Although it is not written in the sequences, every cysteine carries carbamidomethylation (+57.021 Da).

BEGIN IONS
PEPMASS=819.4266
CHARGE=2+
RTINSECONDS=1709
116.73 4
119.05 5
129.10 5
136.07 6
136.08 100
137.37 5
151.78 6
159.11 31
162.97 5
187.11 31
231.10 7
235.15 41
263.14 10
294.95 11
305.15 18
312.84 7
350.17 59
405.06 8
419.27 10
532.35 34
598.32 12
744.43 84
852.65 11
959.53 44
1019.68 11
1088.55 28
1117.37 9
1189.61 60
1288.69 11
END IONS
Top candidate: SVYVTESQPDLSGKK
Confidence: 99%
Mods: none
Molecular formula: C71H116N18O26
Calculated mass: 1636.8308 Da
Precursor mass error: +4.8 ppm
From protein: Translation initiation factor eIF2B subunit alpha (EIF2B1, Q14232)
Residues: 149-163
What each peak is: 136.08: immonium Y, 744.43: y7, 1189.61: y11, 350.17: b3, 959.53: y9, 235.15: internal VY-CO, 532.35: y5, 187.11: b2, 159.11: a2, 1088.55: y10, 598.32: internal PDLSGK, 1288.69: y12, 419.27: y4, 263.14: internal VY, 231.10: internal TE, 129.10: y1-H2O

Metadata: This one is from Homo sapiens. Peptide fragmentation: HCD.